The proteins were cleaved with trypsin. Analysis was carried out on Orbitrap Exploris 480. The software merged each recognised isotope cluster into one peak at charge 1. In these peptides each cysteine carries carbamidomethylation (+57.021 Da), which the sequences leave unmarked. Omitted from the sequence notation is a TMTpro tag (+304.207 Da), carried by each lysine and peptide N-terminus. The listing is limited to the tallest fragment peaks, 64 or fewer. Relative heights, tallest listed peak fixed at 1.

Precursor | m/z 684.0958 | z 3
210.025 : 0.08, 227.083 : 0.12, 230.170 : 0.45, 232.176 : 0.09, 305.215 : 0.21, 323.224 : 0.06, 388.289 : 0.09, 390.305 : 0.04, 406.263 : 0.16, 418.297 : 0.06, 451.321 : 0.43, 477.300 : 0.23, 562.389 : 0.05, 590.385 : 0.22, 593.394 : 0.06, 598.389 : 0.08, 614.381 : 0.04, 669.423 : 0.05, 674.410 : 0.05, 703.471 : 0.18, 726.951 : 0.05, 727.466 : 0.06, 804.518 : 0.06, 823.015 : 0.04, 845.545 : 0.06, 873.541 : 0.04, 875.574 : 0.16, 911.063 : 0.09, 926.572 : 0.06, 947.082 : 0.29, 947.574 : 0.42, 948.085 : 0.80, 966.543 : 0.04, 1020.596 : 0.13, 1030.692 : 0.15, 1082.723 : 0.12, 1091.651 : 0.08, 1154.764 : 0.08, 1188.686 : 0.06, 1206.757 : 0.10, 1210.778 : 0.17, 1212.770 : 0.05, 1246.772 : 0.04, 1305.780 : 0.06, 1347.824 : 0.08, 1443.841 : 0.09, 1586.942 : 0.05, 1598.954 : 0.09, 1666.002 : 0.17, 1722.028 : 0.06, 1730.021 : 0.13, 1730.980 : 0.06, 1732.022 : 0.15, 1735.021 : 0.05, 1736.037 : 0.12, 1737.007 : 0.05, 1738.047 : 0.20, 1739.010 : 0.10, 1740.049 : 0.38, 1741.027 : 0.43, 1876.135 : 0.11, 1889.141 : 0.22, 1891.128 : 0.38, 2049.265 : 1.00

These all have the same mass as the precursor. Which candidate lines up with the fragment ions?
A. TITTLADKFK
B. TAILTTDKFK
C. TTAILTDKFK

It is B, TAILTTDKFK.

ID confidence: 99%
Annotated peaks:
305.215	intact tag
406.263	b1
451.321	y1
477.300	b2
562.389	a3
590.385	b3
598.389	y2
674.410	y6^2+
703.471	b4
726.951	b8^2+
804.518	b5
823.015	y9^2+
1020.596	b7
1030.692	y3
1246.772	y5
1347.824	y6